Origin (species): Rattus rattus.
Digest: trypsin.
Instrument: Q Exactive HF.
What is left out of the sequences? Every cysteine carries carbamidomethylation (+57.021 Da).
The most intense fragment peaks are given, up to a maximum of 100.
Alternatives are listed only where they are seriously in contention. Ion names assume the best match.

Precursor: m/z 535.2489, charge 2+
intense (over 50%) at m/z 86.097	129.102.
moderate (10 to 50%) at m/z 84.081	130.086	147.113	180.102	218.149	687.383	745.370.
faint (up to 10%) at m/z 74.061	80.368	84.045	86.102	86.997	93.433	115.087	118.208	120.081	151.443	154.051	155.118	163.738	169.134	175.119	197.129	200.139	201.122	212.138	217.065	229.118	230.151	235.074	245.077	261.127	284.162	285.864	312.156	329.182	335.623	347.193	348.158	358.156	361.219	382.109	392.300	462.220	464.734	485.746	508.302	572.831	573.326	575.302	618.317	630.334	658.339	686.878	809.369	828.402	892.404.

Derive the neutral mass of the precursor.
Mass (neutral) 1068.483 Da, computed as (m/z − 1.00728) × 2.

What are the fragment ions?
86.10 [L/I immonium]; 129.10 [y1-H2O]; 84.08 [K-NH3 immonium]; 745.37 [y7-CH4SO]; 218.15 [y2]; 147.11 [y1]; 130.09 [y1-NH3]; 261.13 [b2]; 462.22 [y4]; 575.30 [y5]; 329.18 [y3-H2O]; 197.13 [b2-CH4SO]; 892.40 [y8-CH4SO]; 347.19 [y3]; 84.05 [E-H2O immonium]; 348.16 [b3]; 809.37 [y7]; 658.34 [y6-CH4SO]; 284.16 [b3-CH4SO]; 382.11 [internal M(ox)SM(ox)]; 201.12 [y2-NH3]; 200.14 [y2-H2O]

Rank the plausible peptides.
IM(ox)SM(ox)IDEAK
ID confidence: 99%